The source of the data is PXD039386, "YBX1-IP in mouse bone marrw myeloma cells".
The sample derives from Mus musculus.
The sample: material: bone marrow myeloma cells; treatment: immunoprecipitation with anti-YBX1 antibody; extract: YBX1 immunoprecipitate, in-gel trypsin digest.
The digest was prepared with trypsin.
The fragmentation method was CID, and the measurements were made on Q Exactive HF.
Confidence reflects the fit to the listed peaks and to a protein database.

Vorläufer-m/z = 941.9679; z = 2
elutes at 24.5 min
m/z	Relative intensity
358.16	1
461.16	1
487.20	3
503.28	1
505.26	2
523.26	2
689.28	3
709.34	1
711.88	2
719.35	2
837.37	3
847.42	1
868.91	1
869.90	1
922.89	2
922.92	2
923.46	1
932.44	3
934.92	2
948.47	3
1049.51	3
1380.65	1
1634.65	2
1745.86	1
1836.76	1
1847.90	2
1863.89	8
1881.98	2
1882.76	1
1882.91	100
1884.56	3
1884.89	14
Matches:
  HSQAVE[Carbamidomethyl]ELADQLEQTK 0.30
Fragment annotation:
y4: 505.26
b5: 523.26
b15²⁺: 868.91
y15: 1745.86
precursor: 1882.91